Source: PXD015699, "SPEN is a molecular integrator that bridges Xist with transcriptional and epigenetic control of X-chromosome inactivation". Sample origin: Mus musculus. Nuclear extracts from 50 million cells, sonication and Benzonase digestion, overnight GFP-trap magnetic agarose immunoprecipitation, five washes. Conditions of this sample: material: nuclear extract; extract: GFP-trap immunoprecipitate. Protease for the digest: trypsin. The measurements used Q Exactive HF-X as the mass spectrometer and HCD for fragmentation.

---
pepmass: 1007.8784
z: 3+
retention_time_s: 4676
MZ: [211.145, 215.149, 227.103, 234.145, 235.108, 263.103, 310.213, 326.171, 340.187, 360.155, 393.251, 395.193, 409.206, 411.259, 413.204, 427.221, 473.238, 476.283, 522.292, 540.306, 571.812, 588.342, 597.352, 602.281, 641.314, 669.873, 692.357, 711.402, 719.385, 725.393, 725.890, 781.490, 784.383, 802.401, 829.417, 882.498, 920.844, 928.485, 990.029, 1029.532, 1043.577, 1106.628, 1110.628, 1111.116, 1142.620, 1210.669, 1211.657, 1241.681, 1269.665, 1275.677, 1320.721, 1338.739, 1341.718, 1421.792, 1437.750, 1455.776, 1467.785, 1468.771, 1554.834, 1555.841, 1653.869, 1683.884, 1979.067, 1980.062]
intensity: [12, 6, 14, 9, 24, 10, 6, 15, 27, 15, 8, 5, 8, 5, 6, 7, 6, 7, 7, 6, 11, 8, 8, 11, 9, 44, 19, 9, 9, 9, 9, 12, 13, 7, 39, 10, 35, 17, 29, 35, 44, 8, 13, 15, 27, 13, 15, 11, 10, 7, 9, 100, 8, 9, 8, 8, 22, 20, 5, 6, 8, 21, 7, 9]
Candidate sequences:
  DFPLESIKLPEVSVEPVLTVHSENKSK (secure)
Modifications: none; Error: +2.1 ppm; Explained intensity: 80%; Cleavages seen: 19 of 26; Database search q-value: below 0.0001; Organism: Mus musculus; Order not shown by the fragments: D1-F2, S6-I7, K8-L9, P10-E11, S22-E23, N24-K25, S26-K27
Fragment annotation:
int PL: 211.145
int PE: 227.103
y2+: 234.145
a2+: 235.108
b2+: 263.103
int PVL: 310.213
int PEV: 326.171
int PLE: 340.187
b3+: 360.155
int PVLT: 411.259
int PEVS: 413.204
int PLES: 427.221
b4+: 473.238
y4+: 476.283
b9++: 522.292
int PLESI: 540.306
y10++: 571.812
b5+: 602.281
int PEVSVE: 641.314
y12++: 669.873
y6+: 692.357
b13-H2O++: 719.385
y13-H2O++: 725.393
y13-NH3++: 725.890
b7-H2O+: 784.383
b7+: 802.401
y7+: 829.417
y8+: 928.485
y18++: 990.029
y9+: 1029.532
b9+: 1043.577
y20++: 1110.628
y10+: 1142.620
y22++: 1210.669
y11+: 1241.681
b11+: 1269.665
y12-H2O+: 1320.721
y12+: 1338.739
b13-H2O+: 1437.750
b13+: 1455.776
y13+: 1467.785
b14+: 1554.834
b14+ 13C: 1555.841
y15+: 1653.869
b15+: 1683.884
y18+: 1979.067
y18+ 13C: 1980.062